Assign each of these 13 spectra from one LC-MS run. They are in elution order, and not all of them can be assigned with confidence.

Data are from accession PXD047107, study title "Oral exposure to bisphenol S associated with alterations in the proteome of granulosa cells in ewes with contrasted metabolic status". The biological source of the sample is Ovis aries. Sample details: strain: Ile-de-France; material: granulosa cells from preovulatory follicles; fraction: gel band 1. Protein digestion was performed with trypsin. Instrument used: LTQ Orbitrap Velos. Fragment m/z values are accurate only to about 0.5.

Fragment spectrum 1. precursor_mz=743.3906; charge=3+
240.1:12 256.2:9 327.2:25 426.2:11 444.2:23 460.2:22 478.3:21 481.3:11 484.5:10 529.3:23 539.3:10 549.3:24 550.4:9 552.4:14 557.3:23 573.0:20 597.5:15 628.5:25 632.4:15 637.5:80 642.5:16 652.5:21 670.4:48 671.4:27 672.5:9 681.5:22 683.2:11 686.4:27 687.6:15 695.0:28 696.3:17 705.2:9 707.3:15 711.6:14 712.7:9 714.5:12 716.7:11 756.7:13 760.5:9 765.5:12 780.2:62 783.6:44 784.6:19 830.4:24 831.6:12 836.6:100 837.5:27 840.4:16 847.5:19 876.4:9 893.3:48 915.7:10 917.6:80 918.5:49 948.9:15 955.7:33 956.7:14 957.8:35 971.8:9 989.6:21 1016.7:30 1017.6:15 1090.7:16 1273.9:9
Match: GEKELLIGN[Deamidated]EKVSSGHATTTR 0.95
Explained intensity: 70%
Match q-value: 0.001
Order not shown by the fragments: G1-K3, S14-G15, T18-R21
Fragment ions:
- 478.3: y4
- 549.3: y5
- 686.4: y6
- 830.4: y8
- 917.6: y9
- 1016.7: y10
- 573.0: y11++
- 637.5: y12++
- 695.0: y13++
- 780.2: y15++
- 836.6: y16++
- 893.3: y17++
- 957.8: y18++
- 444.2: b4
- 557.3: b5
- 670.4: b6
- 783.6: b7
- 955.7: b9
- 876.4: b17++
- 460.2: y4-H2O
- 426.2: b4-H2O
- 539.3: b5-H2O
- 652.5: b6-H2O
- 765.5: b7-H2O
- 642.5: a6
- 840.4: b8 or b16++
- 550.4: y5 M+1
- 671.4: b6 M+1
- 687.6: y6 M+1
- 784.6: b7 M+1
- 831.6: y8 M+1
- 918.5: y9 M+1
- 956.7: b9 M+1
- 1017.6: y10 M+1

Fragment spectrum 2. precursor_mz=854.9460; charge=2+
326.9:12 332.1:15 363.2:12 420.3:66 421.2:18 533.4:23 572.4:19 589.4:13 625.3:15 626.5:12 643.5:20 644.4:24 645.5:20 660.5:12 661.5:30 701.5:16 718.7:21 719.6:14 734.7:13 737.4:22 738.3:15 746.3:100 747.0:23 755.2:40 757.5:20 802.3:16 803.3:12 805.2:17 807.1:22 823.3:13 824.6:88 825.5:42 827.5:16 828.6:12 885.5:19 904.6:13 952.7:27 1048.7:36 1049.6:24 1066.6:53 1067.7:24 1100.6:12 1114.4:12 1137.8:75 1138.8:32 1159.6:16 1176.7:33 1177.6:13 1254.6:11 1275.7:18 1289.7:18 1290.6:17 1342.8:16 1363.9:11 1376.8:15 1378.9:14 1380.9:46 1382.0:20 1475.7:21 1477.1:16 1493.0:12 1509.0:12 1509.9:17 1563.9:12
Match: TVQNEANKYQLSVSK 0.99
Explained intensity: 59%
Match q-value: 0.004
Order not shown by the fragments: T1-V2, N4-E5, S14-K15
Fragment ions:
- 420.3: y4
- 533.4: y5
- 661.5: y6
- 824.6: y7
- 952.7: y8
- 1066.6: y9
- 1137.8: y10
- 1380.9: y12
- 1509.0: y13
- 755.2: y13++
- 572.4: b5
- 643.5: b6
- 757.5: b7
- 885.5: b8
- 1048.7: b9
- 1176.7: b10
- 1289.7: b11
- 1376.8: b12
- 1475.7: b13
- 644.4: y6-NH3
- 1159.6: b10-NH3
- 421.2: y4 M+1
- 825.5: y7 M+1
- 1049.6: b9 M+1
- 1067.7: y9 M+1
- 1138.8: y10 M+1
- 1177.6: b10 M+1
- 1290.6: b11 M+1
- 1382.0: y12 M+1

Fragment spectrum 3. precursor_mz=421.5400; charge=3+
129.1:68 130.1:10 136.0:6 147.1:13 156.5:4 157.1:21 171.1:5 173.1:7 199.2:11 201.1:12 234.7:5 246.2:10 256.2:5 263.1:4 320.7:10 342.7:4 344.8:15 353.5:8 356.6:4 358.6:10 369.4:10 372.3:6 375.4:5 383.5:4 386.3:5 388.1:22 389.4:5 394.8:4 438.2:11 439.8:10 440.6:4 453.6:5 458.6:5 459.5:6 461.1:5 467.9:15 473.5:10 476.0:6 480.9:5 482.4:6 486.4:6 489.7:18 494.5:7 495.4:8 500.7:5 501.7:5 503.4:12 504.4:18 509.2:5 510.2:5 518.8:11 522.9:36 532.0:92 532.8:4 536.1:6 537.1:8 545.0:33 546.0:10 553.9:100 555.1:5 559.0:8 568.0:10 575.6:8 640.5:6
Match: GVVEVTHDLQK + a calcium ion in place of two protons (+37.947 Da) (site open) 0.90
Fragment ions:
- 147.1: y1
- 388.1: y3
- 503.4: y4
- 320.7: y5++
- 504.4: y8++
- 553.9: y9++
- 157.1: b2
- 256.2: b3
- 438.2: b8++
- 129.1: a2 or y1-H2O

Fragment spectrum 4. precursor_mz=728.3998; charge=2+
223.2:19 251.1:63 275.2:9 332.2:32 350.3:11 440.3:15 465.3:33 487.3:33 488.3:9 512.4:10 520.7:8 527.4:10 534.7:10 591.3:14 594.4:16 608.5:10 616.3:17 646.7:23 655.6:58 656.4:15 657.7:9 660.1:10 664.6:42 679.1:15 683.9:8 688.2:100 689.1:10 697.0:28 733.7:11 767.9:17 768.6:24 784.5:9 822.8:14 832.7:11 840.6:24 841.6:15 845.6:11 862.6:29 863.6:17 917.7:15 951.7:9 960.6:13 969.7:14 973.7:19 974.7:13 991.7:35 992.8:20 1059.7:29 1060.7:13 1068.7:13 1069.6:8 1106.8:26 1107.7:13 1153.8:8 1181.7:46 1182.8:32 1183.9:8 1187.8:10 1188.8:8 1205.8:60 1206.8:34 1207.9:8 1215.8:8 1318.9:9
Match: HLVDEPQNLIKK and a sodium ion in place of a proton (+21.982 Da), position not fixed by the fragments 0.90
Fragment ions:
- 275.2: y2
- 840.6: y7
- 991.7: y8
- 1106.8: y9
- 1205.8: y10
- 1318.9: y11
- 660.1: y11++
- 251.1: b2
- 350.3: b3
- 465.3: b4
- 616.3: b5
- 1068.7: b9
- 1181.7: b10
- 655.6: b11++
- 332.2: b3-H2O
- 223.2: a2
- 1153.8: a10
- 841.6: y7 M+1
- 992.8: y8 M+1
- 1069.6: b9 M+1
- 1107.7: y9 M+1
- 1182.8: b10 M+1
- 1206.8: y10 M+1

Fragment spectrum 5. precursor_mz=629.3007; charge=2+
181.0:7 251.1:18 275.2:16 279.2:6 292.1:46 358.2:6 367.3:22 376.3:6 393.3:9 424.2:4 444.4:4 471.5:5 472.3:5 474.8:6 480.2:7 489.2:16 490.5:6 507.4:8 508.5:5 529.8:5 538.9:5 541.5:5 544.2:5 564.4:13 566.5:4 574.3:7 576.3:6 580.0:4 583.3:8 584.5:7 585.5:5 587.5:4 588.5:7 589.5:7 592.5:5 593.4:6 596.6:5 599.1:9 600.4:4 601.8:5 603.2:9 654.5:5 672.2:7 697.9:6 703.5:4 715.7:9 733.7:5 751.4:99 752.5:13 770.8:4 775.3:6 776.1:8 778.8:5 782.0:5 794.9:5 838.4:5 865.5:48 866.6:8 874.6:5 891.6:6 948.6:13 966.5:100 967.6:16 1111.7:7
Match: YQTNPC[Propionamide]IGYK 0.70
Fragment ions:
- 367.3: y3
- 480.2: y4
- 654.5: y5
- 751.4: y6
- 865.5: y7
- 966.5: y8
- 292.1: b2
- 393.3: b3
- 507.4: b4
- 891.6: b7
- 948.6: b8
- 1111.7: b9
- 275.2: b2-NH3
- 489.2: b4-H2O
- 576.3: a5
- 752.5: y6 M+1
- 866.6: y7 M+1
- 967.6: y8 M+1

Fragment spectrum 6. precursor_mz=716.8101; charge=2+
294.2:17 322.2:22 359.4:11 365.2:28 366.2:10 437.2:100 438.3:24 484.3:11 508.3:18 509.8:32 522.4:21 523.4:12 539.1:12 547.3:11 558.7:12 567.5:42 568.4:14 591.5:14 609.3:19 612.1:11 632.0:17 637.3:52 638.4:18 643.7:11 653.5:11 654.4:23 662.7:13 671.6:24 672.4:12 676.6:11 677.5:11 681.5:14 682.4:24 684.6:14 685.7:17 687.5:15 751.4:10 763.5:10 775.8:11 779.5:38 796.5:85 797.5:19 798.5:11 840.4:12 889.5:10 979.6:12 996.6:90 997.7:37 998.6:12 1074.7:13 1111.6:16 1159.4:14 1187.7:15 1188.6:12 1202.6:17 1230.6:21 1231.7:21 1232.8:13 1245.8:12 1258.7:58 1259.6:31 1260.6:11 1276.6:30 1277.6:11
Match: AVEDAENC[Carbamidomethyl]YLAR, carrying a sodium ion in place of a proton (+21.982 Da) at an undetermined site 0.90
Taxon: Ovis aries
Fragment ions:
- 359.4: y3
- 522.4: y4
- 682.4: y5
- 796.5: y6
- 996.6: y8
- 1111.6: y9
- 632.0: y10++
- 681.5: y11++
- 322.2: b3
- 437.2: b4
- 508.3: b5
- 637.3: b6
- 751.4: b7
- 1258.7: b11
- 779.5: y6-NH3
- 294.2: a3
- 609.3: a6
- 1230.6: a11
- 438.3: b4 M+1
- 638.4: b6 M+1
- 797.5: y6 M+1
- 997.7: y8 M+1
- 1259.6: b11 M+1

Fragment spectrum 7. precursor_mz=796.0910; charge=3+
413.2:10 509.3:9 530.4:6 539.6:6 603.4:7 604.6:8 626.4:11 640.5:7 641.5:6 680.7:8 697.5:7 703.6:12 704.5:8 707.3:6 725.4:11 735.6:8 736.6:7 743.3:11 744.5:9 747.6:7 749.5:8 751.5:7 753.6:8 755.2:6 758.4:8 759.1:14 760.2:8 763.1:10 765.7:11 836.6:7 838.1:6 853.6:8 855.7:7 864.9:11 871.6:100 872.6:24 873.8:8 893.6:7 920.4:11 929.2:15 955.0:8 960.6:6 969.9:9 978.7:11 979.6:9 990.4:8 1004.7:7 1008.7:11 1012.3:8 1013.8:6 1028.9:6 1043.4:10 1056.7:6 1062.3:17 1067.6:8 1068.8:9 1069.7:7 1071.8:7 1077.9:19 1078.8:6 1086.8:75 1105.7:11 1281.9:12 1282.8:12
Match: not identified

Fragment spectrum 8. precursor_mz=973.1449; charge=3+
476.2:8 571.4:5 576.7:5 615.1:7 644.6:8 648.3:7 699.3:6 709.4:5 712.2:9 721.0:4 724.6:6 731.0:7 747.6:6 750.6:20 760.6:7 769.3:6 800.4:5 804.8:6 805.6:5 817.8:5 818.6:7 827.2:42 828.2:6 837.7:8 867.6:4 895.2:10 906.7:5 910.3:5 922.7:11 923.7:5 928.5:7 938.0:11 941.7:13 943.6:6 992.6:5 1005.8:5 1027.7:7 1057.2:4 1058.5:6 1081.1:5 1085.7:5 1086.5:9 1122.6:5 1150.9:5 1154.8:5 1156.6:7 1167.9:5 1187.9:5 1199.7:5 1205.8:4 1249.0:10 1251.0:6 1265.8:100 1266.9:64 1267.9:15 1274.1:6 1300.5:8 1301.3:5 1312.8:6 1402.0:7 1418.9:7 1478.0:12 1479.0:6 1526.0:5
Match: RPQELVNLLSDPDQGVEVTGHYETAK + a sodium ion in place of a proton (+21.982 Da) (site open) 0.40
Fragment ions:
- 906.7: y8
- 1005.8: y9
- 1156.6: y10
- 1312.8: y12
- 721.0: y13++
- 827.2: y15++
- 837.7: b7
- 1150.9: b10
- 1265.8: b11
- 1478.0: b13
- 1057.2: b19++
- 1085.7: b20++
- 712.2: y13-H2O++
- 922.7: a8
- 1266.9: b11 M+1
- 1479.0: b13 M+1

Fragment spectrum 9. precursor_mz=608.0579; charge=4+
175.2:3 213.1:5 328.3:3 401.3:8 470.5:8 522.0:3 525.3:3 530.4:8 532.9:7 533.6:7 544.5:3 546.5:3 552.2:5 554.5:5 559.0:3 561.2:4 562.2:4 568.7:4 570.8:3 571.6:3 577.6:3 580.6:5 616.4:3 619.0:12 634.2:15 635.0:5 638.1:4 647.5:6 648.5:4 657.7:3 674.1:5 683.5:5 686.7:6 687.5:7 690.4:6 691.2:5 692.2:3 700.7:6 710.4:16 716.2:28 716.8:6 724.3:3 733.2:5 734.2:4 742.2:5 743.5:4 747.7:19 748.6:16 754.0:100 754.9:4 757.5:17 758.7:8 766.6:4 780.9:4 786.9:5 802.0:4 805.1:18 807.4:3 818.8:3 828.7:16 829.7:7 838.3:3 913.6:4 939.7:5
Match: AVLSAEQLRDDEVHAGLGELLR and a calcium ion in place of two protons (+37.947 Da), position not fixed by the fragments 0.90
Fragment ions:
- 175.2: y1
- 401.3: y3
- 530.4: y4
- 757.5: y7
- 828.7: y8
- 716.2: y19+++
- 754.0: y20+++
- 619.0: b11++
- 634.2: b18+++
- 710.4: y19-H2O+++ or y19-NH3+++
- 758.7: y7 M+1
- 829.7: y8 M+1

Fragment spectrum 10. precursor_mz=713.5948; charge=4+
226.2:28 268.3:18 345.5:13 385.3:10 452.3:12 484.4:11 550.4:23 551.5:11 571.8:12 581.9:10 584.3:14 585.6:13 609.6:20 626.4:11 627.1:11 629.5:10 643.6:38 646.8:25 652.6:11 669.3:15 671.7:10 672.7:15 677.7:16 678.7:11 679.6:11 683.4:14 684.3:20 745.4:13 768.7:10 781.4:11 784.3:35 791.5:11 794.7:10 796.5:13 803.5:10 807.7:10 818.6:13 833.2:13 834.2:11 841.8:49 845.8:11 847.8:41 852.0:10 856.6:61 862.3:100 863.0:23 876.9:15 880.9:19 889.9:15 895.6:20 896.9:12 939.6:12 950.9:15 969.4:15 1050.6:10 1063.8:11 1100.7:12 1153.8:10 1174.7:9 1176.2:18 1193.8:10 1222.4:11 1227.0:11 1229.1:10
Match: unassigned

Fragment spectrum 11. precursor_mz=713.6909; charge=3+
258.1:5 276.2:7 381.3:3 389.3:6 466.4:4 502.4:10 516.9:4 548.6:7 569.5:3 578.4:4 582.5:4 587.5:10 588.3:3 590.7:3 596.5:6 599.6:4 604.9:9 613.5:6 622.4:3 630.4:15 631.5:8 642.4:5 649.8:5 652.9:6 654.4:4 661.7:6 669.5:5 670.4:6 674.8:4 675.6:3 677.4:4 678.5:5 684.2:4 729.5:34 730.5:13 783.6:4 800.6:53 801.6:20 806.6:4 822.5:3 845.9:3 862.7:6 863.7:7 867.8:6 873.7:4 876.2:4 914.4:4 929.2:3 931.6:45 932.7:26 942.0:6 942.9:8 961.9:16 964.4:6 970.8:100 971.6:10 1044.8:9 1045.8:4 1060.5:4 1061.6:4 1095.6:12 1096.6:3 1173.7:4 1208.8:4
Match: AQGGTNINDAMLMAVQLLEK and a sodium ion in place of a proton (+21.982 Da), position not fixed by the fragments 0.90
Fragment ions:
- 276.2: y2
- 389.3: y3
- 502.4: y4
- 630.4: y5
- 729.5: y6
- 800.6: y7
- 931.6: y8
- 1044.8: y9
- 942.0: y17++
- 970.8: y18++
- 642.4: b7
- 964.4: b10
- 1095.6: b11
- 604.9: b12++
- 670.4: b13++
- 961.9: y18-H2O++ or y18-NH3++
- 730.5: y6 M+1
- 801.6: y7 M+1
- 1045.8: y9 M+1
- 1096.6: b11 M+1

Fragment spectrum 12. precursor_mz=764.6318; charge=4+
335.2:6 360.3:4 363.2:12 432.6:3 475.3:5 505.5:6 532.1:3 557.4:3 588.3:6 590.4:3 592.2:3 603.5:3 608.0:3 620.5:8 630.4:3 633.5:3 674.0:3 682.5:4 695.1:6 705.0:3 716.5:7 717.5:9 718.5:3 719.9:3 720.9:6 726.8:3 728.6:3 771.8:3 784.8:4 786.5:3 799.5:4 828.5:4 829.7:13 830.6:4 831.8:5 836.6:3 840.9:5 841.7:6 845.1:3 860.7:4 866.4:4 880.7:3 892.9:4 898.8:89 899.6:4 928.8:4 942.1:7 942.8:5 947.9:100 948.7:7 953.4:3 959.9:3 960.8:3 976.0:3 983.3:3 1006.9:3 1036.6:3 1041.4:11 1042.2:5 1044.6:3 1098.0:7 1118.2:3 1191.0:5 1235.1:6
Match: SQFPESWLWTIIDDFKQADKN[Deamidated]GISTK 0.90
Explained intensity: 48%
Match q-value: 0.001
Order not shown by the fragments: S1-F3, P4-L8, W9-K20, G22-K26
Fragment ions:
- 505.5: y5
- 620.5: y6
- 1041.4: y18++
- 898.8: y23+++
- 363.2: b3
- 947.9: y24+++ or y17++

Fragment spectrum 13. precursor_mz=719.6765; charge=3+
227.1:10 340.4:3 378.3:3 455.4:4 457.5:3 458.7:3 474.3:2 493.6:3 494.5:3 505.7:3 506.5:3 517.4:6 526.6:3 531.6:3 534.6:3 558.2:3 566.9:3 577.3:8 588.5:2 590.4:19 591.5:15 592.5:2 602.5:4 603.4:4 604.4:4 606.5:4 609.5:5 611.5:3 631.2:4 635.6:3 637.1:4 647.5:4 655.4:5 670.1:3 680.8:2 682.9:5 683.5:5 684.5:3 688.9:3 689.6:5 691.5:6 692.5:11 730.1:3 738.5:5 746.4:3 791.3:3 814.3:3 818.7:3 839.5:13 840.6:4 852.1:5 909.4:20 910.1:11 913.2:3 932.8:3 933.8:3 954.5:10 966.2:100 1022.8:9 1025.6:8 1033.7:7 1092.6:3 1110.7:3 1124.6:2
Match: ILLDQVEEAVADFDEC[Carbamidomethyl]IR and a sodium ion in place of a proton (+21.982 Da), position not fixed by the fragments 0.90
Taxon: Ovis aries
Fragment ions:
- 577.3: y4
- 692.5: y5
- 839.5: y6
- 954.5: y7
- 1025.6: y8
- 1124.6: y9
- 738.5: y12++
- 852.1: y14++
- 909.4: y15++
- 966.2: y16++
- 1022.8: y17++
- 227.1: b2
- 340.4: b3
- 455.4: b4
- 1033.7: b9
- 517.4: b9++
- 566.9: b10++
- 602.5: b11++
- 840.6: y6 M+1